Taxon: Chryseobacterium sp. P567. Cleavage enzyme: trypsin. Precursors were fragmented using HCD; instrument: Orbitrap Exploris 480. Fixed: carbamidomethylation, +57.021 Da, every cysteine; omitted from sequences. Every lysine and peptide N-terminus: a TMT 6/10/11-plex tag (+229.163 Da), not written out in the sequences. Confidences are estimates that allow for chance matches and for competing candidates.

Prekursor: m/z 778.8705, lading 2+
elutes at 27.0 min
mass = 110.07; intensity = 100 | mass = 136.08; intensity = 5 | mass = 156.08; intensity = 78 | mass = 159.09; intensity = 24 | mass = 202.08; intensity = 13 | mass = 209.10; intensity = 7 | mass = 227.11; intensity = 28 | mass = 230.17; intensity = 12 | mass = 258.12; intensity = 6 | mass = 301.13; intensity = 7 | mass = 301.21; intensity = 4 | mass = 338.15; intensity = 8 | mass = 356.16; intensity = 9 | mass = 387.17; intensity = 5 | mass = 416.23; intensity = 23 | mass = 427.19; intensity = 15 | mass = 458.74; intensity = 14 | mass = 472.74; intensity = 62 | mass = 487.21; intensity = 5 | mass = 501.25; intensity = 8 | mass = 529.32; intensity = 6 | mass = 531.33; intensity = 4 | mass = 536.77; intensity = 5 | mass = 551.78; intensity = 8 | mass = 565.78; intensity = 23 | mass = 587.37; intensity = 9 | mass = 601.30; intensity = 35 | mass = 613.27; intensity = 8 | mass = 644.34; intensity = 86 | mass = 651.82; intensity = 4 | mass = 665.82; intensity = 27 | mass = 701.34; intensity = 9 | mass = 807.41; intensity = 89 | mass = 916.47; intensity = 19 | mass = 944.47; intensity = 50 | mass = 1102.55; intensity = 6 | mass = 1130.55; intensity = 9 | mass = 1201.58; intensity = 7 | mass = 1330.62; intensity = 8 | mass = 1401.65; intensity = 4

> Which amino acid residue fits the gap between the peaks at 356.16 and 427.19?
The peaks are 71.03 apart, matching alanine (A) with residue mass 71.04.

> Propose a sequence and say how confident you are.
1) ADIDYHWAEAH [99%]

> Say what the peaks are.
110.07 (imm H), 807.41 (b_5), 644.34 (b_4), 156.08 (y_1), 472.74 (b_6(2+)), 944.47 (b_6), 601.30 (b_8(2+)), 227.11 (y_2), 665.82 (b_9(2+)), 159.09 (imm W), 565.78 (b_7(2+)), 416.23 (b_2), 916.47 (a_6), 427.19 (y_4), 230.17 (whole tag), 701.34 (b_10(2+)), 356.16 (y_3), 1130.55 (b_7), 1330.62 (b_9), 338.15 (y_3-H2O), 613.27 (y_5), 301.13 (internal YH), 209.10 (y_2-H2O), 1201.58 (b_8), 1102.55 (a_7), 258.12 (internal WA), 529.32 (b_3), 136.08 (imm Y), 387.17 (internal WAE), 487.21 (internal YHW), 301.21 (b_1), 1401.65 (b_10)

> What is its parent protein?
Small ribosomal subunit protein uS3 (rpsC, A0A1Z3W7F5, Chryseobacterium indologenes), residues 179 to 189.

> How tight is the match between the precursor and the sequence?
Taking 778.8702 as the calculated m/z, the error equals +0.4 ppm.

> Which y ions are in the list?
y1, y2, y3, y4 and y5.